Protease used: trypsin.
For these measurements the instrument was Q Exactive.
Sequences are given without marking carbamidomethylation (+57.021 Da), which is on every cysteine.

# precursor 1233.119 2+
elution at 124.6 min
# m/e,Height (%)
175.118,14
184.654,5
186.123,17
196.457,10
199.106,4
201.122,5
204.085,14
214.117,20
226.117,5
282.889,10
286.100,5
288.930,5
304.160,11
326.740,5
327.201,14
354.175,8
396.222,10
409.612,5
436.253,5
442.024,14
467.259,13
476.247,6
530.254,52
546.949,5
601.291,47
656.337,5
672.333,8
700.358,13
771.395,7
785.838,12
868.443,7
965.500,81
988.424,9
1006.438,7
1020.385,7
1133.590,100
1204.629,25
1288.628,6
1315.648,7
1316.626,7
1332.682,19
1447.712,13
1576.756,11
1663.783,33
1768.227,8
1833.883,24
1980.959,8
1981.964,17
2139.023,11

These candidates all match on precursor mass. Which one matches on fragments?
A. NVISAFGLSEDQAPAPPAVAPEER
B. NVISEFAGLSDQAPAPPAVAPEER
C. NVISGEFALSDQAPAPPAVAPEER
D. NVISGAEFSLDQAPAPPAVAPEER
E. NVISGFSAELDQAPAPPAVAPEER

Choose A, NVISAFGLSEDQAPAPPAVAPEER.

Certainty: firm, 99%
Peak assignments:
ion	m/z
y1	175.12
a2	186.12
int. IS	201.12
b2	214.12
y2	304.16
b3	327.20
b4-H2O	396.22
int. PPAVA	436.25
b5-H2O	467.26
y4	530.25
y5	601.29
b7-NH3	672.33
y6	700.36
y7	771.40
y8	868.44
y9	965.50
y11	1133.59
y12	1204.63
y13-NH3	1315.65
y13	1332.68
y14	1447.71
y15	1576.76
y16	1663.78
y18	1833.88
y19	1980.96
y19 M+1	1981.96
y21	2139.02